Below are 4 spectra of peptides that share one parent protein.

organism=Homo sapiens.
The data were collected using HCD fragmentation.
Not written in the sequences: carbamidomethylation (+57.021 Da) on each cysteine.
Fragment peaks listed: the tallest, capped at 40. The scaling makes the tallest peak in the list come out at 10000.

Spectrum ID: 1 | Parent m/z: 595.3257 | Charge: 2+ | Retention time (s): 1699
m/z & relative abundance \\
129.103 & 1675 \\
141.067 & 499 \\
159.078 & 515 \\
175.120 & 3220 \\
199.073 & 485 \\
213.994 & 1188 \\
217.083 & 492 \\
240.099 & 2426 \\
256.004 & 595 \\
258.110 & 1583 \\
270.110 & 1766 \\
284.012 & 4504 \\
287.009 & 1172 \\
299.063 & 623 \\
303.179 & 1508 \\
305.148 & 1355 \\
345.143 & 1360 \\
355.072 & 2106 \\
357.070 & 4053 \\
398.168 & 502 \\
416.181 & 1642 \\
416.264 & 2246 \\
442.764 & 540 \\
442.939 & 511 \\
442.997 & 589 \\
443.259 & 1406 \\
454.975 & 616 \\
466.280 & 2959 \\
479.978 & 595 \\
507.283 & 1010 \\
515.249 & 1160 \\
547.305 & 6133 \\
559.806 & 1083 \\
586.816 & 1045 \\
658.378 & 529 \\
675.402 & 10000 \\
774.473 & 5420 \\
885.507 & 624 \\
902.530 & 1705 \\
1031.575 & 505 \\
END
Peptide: ASEQVKMLQR
Est. probability: 99%
Marked peaks: 141.067 is b2-H2O; 159.078 is b2; 175.120 is y1; 199.073 is internal-SE-H2O; 217.083 is internal-SE; 240.099 is internal-EQ-H2O; 258.110 is internal-EQ; 270.110 is b3-H2O; 303.179 is y2; 345.143 is internal-SEQ; 398.168 is b4-H2O; 416.181 is b4; 416.264 is y3; 443.259 is y7-NH3²⁺; 507.283 is y8-H2O²⁺; 515.249 is b5; 547.305 is y4; 559.806 is y9²⁺; 586.816 is prec-NH3²⁺; 658.378 is y5-NH3; 675.402 is y5; 774.473 is y6; 885.507 is y7-NH3; 902.530 is y7; 1031.575 is y8

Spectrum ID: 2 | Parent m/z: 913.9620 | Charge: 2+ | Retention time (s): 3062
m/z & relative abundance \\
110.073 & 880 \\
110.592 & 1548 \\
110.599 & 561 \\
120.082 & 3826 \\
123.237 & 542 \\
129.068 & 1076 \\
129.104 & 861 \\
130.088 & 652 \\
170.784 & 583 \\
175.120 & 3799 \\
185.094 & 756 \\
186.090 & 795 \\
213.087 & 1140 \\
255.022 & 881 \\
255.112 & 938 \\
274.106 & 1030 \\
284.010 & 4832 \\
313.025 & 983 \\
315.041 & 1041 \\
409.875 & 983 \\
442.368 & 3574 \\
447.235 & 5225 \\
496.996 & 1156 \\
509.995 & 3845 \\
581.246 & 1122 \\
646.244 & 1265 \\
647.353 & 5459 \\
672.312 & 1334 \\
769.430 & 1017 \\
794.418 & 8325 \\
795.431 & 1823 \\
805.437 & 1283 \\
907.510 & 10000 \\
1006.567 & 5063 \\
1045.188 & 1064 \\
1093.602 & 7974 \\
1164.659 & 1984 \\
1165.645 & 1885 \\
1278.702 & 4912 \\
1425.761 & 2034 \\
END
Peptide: GAGDTFNASVIFSLSQGR
Est. probability: 99%
Marked peaks: 120.082 is Imm-F; 129.068 is b2; 175.120 is y1; 186.090 is b3; 274.106 is internal-GDT; 447.235 is y4; 646.244 is b7-NH3; 647.353 is y6; 794.418 is y7; 907.510 is y8; 1006.567 is y9; 1093.602 is y10; 1164.659 is y11; 1278.702 is y12; 1425.761 is y13

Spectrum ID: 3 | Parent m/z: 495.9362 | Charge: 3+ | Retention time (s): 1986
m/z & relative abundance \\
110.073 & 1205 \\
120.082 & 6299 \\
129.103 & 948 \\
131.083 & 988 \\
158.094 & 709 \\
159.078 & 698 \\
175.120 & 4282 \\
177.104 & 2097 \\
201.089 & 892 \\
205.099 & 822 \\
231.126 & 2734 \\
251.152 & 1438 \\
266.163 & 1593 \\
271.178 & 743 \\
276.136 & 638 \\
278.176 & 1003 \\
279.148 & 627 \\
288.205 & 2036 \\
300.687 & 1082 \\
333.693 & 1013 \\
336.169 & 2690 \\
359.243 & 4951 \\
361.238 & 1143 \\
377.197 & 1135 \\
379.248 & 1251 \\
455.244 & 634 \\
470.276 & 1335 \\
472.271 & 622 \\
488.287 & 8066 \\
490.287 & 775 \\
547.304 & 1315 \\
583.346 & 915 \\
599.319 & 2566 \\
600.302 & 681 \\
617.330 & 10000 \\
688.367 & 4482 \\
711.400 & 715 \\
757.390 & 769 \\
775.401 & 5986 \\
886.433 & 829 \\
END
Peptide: KHLGFQSAEEALR
Est. probability: 99%
Marked peaks: 110.073 is Imm-H; 120.082 is Imm-F; 131.083 is internal-SA-CO; 158.094 is y1-NH3; 159.078 is internal-SA; 175.120 is y1; 177.104 is internal-GF-CO; 201.089 is internal-AE; 205.099 is internal-GF; 251.152 is internal-HL; 266.163 is b2; 271.178 is y2-NH3; 276.136 is internal-FQ; 288.205 is y2; 359.243 is y3; 361.238 is b3-H2O; 379.248 is b3; 455.244 is internal-HLGF; 470.276 is y4-H2O; 488.287 is y4; 599.319 is y5-H2O; 600.302 is y5-NH3; 617.330 is y5; 688.367 is y6; 711.400 is b6; 757.390 is y7-H2O; 775.401 is y7; 886.433 is y8-NH3

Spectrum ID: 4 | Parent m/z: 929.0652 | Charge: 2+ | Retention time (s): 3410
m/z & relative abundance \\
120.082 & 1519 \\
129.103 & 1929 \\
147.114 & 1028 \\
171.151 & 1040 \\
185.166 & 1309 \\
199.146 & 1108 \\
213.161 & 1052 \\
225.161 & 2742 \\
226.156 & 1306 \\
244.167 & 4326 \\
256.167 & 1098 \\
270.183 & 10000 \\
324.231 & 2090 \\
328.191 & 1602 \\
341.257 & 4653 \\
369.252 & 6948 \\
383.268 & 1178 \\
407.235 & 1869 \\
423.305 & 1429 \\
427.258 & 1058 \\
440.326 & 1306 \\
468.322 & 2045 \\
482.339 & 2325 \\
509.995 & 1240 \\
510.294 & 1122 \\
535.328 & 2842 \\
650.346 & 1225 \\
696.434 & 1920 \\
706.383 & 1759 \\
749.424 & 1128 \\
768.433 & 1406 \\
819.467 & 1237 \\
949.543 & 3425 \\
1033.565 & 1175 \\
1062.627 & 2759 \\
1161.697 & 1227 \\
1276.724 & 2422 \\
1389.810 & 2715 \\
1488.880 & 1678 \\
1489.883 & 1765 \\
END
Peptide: VGLVVLDVISLVDKYPK
Est. probability: 99%
Marked peaks: 129.103 is a2; 147.114 is y1; 171.151 is internal-VV-CO; 185.166 is internal-LV-CO; 199.146 is internal-VV; 213.161 is internal-LV; 226.156 is y2-H2O; 244.167 is y2; 270.183 is b3; 328.191 is internal-VLD; 341.257 is a4; 369.252 is b4; 407.235 is y3; 427.258 is internal-VVLD; 440.326 is a5; 468.322 is b5; 535.328 is y4; 696.434 is b7; 749.424 is y6; 949.543 is y8; 1062.627 is y9; 1161.697 is y10; 1276.724 is y11; 1389.810 is y12; 1488.880 is y13; 1489.883 is y13 M+1

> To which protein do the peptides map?
Ketohexokinase (KHK, P50053).

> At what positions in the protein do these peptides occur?
VGLVVLDVISLVDKYPK (9-25), ASEQVKMLQR (143-152), KHLGFQSAEEALR (197-209), GAGDTFNASVIFSLSQGR (255-272).

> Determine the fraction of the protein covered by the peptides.
In residues: 58 of 298, or 19%.